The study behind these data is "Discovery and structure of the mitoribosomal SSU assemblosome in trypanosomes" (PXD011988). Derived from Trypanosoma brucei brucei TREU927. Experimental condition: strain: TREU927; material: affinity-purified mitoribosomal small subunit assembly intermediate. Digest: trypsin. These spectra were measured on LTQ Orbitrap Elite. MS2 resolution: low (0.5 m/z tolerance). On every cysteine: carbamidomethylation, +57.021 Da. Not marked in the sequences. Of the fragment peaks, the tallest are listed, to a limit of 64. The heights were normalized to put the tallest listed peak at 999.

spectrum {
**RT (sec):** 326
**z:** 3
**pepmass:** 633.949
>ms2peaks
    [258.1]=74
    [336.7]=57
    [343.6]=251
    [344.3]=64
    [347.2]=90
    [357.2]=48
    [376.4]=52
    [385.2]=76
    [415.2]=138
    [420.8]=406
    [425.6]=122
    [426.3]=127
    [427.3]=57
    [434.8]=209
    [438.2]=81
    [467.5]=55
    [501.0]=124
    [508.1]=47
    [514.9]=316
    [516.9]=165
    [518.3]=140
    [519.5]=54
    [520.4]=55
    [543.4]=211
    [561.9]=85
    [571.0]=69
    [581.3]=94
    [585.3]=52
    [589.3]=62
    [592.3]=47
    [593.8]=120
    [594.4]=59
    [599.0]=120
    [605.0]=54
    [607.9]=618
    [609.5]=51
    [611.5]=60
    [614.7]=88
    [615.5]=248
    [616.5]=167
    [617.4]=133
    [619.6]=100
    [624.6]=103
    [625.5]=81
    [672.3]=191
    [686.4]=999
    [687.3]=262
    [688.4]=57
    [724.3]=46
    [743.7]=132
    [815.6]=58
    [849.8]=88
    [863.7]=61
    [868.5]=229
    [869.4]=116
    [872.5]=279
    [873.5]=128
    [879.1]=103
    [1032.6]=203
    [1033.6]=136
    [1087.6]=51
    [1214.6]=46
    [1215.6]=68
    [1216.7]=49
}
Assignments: {"336.7": "b(7)^2", "376.4": "b(8)-H2O^2", "385.2": "b(8)^2", "415.2": "b(5)", "426.3": "y(3)", "434.8": "b(9)^2", "514.9": "b(10)^2", "516.9": "y(8)^2", "543.4": "b(11)^2", "589.3": "y(4)", "607.9": "b(12)^2", "614.7": "y(10)^2", "672.3": "b(7)", "686.4": "y(5)", "687.3": "y(5) M+1", "743.7": "y(12)^2", "849.8": "y(14)^2", "863.7": "b(16)^2", "868.5": "b(9)", "869.4": "b(9) M+1", "872.5": "y(7)", "873.5": "y(7) M+1", "1032.6": "y(8)", "1033.6": "y(8) M+1", "1214.6": "b(12)"}
Peptide call: SGGGRPCPVCGEPYNHR
Posterior probability: 99%
Formula: C77H118N28O25S2
Calculated monoisotopic mass: 1898.8264 Da
Matched intensity: 57%
Source protein: Uncharacterized protein (Tb10.70.5900, Q38C50)
Measured neutral mass: 1898.825 Da
Order taken from the database: S1-G3, G4-R5, P6-C7, N15-H16